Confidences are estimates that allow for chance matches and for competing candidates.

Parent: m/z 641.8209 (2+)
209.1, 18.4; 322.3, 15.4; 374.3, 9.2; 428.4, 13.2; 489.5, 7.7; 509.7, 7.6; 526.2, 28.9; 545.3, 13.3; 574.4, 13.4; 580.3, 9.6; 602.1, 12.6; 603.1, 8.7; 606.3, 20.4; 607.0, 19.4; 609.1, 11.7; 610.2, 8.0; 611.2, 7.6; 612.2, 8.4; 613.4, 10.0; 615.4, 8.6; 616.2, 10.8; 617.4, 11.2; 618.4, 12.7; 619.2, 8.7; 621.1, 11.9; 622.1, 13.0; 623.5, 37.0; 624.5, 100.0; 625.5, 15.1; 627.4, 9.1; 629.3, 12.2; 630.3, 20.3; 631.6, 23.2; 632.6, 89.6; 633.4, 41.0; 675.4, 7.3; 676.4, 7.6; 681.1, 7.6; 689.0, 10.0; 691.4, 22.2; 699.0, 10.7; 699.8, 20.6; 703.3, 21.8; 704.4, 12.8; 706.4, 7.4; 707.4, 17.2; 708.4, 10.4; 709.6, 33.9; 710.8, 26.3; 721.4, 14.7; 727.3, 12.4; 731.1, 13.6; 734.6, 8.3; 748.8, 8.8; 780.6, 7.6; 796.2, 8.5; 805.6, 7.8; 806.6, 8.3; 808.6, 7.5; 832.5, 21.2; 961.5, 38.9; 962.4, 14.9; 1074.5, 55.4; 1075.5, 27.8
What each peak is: 374.3 is y(3) +AQR; 574.4 is y(5) +SI; 703.3 is y(6) +E; 832.5 is y(7) +E; 961.5 is y(8) +E; 1074.5 is y(9) +L; 606.3 is y(10)²⁺ +H; 209.1 is b(2) +AH; 322.3 is b(3) +L; 580.3 is b(5) +EE; 691.4 is b(6)-H2O; 632.6 is p-H2O²⁺; 704.4 is y(6)+i; 1075.5 is y(9)+i
Possible sequences: {"AHLEEESIAQR": "99%"}
PTMs: none
Molecular formula: C53H87N17O20
Calculated mass: 1281.6313 Da
Precursor error: -3.2 ppm
Intensity explained: 33%
Bond coverage: 7 of 10
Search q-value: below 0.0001
Measured neutral mass: 1281.627 Da
Order taken from the database: S7-I8, A9-R11

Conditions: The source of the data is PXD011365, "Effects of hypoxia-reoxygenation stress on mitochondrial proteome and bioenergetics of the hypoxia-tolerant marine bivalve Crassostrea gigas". Taxonomy: Magallana gigas. Recorded for this sample: material: gill mitochondria; extract: phosphoprotein-enriched mitochondrial proteins. The proteins had been digested by trypsin. Fragments were measured at unit resolution, so match them within 0.5 m/z.